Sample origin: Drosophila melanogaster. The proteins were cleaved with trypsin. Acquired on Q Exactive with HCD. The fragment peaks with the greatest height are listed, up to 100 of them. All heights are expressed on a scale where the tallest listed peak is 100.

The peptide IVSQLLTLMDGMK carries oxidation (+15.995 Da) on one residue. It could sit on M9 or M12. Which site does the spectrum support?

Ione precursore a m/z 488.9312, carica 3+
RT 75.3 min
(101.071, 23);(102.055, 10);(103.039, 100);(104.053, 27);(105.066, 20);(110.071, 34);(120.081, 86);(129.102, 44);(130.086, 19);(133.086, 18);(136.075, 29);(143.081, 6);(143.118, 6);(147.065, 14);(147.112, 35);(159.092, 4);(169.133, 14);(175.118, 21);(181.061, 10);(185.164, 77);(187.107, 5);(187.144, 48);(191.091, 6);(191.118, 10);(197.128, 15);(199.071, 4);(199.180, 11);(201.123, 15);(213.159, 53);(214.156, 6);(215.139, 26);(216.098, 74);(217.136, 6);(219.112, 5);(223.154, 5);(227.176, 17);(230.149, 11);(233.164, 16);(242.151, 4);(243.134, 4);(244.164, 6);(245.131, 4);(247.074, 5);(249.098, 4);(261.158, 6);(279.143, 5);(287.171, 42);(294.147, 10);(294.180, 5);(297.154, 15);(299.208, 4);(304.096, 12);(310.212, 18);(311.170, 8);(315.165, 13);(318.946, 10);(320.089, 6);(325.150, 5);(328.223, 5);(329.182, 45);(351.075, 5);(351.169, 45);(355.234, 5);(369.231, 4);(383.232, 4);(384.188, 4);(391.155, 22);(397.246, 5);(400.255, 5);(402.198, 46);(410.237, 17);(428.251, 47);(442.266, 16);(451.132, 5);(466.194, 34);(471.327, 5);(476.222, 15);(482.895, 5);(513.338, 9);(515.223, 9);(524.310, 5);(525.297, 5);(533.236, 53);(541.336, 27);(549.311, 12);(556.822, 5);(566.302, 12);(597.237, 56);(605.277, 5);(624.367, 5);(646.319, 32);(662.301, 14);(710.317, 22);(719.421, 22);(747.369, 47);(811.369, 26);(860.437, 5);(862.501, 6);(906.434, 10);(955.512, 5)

The answer is M12, corresponding to IVSQLLTLMDGM[+15.9949]K. The signal assigned to y2 at 294.147, y3 at 351.169 and y4 at 466.194 is compatible with M12 and not with M9.

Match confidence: 99%
Peak assignments:
| m/z | ion |
|---|---|
| 101.071 | Imm-Q |
| 104.053 | Imm-M |
| 129.102 | y1-H2O |
| 130.086 | y1-NH3 |
| 147.112 | y1 |
| 185.164 | a2 |
| 213.159 | b2 |
| 230.149 | y2-CH4SO |
| 287.171 | y3-CH4SO |
| 294.147 | y2 |
| 297.154 | internal-VSQ-H2O |
| 304.096 | internal-MDG |
| 310.212 | internal-LLT-H2O |
| 311.170 | internal-SQL-H2O |
| 315.165 | internal-VSQ |
| 320.089 | internal-DGM[+15.9949] |
| 328.223 | internal-LLT |
| 329.182 | internal-SQL |
| 351.169 | y3 |
| 355.234 | internal-QLL |
| 400.255 | a4 |
| 402.198 | y4-CH4SO |
| 410.237 | b4-H2O |
| 428.251 | b4 |
| 442.266 | internal-SQLL |
| 451.132 | internal-MDGM[+15.9949] |
| 466.194 | y4 |
| 513.338 | a5 |
| 524.310 | b5-NH3 |
| 533.236 | y5-CH4SO |
| 541.336 | b5 |
| 597.237 | y5 |
| 646.319 | y6-CH4SO |
| 710.317 | y6 |
| 747.369 | y7-CH4SO |
| 811.369 | y7 |
| 906.434 | y8-H2O |